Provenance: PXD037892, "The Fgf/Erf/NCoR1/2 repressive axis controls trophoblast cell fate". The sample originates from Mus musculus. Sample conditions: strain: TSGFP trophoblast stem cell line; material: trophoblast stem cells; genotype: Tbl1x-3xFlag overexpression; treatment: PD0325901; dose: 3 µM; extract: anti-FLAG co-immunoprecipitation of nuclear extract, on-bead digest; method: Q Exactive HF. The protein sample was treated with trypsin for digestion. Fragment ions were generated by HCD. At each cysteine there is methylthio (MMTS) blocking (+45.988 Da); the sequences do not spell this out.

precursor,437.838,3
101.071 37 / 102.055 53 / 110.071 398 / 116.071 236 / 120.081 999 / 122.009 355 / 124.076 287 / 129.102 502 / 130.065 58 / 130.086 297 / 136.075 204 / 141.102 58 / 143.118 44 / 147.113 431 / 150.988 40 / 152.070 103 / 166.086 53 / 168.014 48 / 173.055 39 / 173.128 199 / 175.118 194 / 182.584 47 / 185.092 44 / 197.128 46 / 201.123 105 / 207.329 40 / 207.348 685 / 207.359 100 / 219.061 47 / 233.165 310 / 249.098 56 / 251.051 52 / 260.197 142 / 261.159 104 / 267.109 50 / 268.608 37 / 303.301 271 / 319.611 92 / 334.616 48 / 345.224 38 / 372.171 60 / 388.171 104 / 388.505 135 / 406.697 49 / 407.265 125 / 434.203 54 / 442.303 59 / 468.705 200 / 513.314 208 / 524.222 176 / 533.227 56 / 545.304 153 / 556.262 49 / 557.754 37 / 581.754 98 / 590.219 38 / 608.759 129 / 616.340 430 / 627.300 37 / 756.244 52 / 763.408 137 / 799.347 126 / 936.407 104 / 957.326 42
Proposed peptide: CPEHGDACFLK (prob. 99%)
PTMs: only the fixed ones
Formula: C54H82N14O16S4
Share of listed intensity explained: 47%
Bonds covered: 9 of 10
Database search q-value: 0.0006
Measured neutral mass: 1310.492 Da
Order not fixed by the main ion series: G5-D6
Peaks accounted for: 147.11 -> y1, 260.20 -> y2, 407.27 -> y3, 556.26 -> y4, 627.30 -> y5, 799.35 -> y7, 936.41 -> y8, 468.71 -> y8++, 533.23 -> y9++, 581.75 -> y10++, 388.17 -> y10+++, 756.24 -> b7, 129.10 -> y1-H2O, 130.09 -> y1-NH3, 524.22 -> y9-H2O++, 122.01 -> a1, 219.06 -> a2, 102.06 -> immonium E, 110.07 -> immonium H, 120.08 -> immonium F, 388.51 -> y10+++ M+1